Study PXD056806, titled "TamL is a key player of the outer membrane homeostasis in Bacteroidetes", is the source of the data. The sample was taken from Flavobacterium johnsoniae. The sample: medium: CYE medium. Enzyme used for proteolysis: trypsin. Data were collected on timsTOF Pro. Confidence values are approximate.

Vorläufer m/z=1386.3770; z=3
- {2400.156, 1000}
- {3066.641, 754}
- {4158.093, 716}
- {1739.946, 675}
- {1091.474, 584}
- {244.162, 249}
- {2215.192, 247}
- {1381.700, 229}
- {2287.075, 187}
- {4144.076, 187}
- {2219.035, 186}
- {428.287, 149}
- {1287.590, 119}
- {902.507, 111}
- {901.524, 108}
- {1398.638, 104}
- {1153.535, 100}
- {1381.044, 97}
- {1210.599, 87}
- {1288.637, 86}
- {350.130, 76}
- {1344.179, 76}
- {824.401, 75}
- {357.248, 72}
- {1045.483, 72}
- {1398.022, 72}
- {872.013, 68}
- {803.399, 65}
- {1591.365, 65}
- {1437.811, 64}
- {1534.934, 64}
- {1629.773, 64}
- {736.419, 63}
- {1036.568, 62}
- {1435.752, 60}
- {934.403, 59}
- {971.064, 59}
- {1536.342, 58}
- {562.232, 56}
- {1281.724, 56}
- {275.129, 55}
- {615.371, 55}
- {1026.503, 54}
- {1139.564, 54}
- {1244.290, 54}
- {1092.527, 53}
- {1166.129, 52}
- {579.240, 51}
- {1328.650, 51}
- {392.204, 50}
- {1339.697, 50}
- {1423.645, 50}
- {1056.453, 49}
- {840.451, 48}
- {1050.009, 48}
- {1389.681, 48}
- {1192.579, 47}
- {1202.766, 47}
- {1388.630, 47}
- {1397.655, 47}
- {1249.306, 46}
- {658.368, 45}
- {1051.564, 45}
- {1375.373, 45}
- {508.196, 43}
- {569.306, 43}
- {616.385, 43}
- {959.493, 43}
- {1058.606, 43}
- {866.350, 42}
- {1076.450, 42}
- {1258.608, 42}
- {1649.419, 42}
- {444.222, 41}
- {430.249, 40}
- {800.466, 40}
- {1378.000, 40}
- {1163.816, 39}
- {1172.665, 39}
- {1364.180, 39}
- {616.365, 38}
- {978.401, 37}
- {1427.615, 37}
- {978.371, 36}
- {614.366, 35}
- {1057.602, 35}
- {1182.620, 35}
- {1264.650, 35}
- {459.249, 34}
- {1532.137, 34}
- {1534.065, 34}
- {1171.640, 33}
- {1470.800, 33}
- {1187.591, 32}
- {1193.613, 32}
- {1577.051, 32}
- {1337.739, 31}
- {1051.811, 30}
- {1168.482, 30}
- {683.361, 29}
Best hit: ASYGEAGNNNIPVGQQTQIFQSIPTAWINGVTSVWAIPK, probability 0.90
Mods: none
Formula: C188H286N50O57
Monoisotopic mass: 4156.1018 Da
Precursor mass error: +1.8 ppm
Matched intensity: 47%
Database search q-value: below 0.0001
Protein's organism: Flavobacterium johnsoniae
Order not shown by the fragments: A1-E5, G7-N10, P12-V13, G14-I19, F20-I23, P24-A26, W27-I28, G30-V31, S33-V34, P38-K39
Interpreted peaks: y2 (244.162), y3 (357.248), y4 (428.287), internal SVWA (444.222), b5 (508.196), internal PTAWI (569.306), b6 (579.240), y5 (614.366), y7 (800.466), y8 (901.524), b10 (978.401), y10 (1057.602), y10 M+1 (1058.606), b11 (1091.474), y11 (1171.640), b13 (1287.590), y26(2+) (1435.752), y13 (1470.800), y16 (1739.946), y20 (2215.192), b22-H2O (2287.075), b23-H2O (2400.156), y28 (3066.641)